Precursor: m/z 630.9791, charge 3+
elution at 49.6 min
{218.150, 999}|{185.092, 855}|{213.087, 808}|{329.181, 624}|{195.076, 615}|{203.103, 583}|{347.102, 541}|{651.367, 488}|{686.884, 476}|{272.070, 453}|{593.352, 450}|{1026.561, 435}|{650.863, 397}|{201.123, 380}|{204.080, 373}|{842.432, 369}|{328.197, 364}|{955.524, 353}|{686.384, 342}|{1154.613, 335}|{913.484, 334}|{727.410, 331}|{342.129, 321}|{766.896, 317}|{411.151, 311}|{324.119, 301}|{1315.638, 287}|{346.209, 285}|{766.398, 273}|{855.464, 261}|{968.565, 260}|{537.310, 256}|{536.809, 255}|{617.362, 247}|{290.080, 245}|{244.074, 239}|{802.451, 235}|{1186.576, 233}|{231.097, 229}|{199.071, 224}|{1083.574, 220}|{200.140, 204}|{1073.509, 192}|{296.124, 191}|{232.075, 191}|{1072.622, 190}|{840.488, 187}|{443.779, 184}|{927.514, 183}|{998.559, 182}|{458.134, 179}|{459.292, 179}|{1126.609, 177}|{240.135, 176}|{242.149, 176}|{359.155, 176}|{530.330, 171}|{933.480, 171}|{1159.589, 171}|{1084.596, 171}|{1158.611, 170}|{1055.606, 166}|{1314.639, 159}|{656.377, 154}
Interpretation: ETEC(cam)ADLADRLSALQAK - 0.99
Molecular formula: C77H131N23O30S | Matched intensity: 47% | Backbone bonds with an ion: 12 of 16 | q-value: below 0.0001 | Observed mass: 1889.915 Da
Labelled peaks:
200.140 → y2-H2O
201.123 → y2-NH3
203.103 → a2
213.087 → b2-H2O
218.150 → y2
231.097 → b2
328.197 → y3-H2O
329.181 → y3-NH3
342.129 → b3-H2O
346.209 → y3
347.102 → int C(cam)AD
443.779 → y8 2+
459.292 → y4
530.330 → y5
536.809 → y10 2+
537.310 → y10 2+ isotope
593.352 → y11 2+
617.362 → y6
650.863 → y12 2+
651.367 → y12 2+ isotope
686.384 → y13 2+
686.884 → y13 2+ isotope
766.398 → y14 2+
766.896 → y14 2+ isotope

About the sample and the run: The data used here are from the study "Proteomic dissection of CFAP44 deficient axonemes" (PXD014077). The sample originates from Leishmania mexicana MHOM/GT/2001/U1103. The study asks how loss of the axonemal protein CFAP44 changes the protein composition of the Leishmania mexicana flagellar axoneme. Flagellar skeletons were purified from CFAP44 knockout promastigotes and the parental Cas9 T7 line and compared by label-free quantitative proteomics. Conditions of this sample: strain: MHOM/GT/2001/U1103 Cas9 T7; material: flagellar skeletons (axonemes) of promastigotes; genotype: parental (Cas9 T7); extract: detergent- and salt-insoluble flagellar skeleton fraction. Protease used: trypsin. Instrument: Q Exactive; fragmentation: HCD.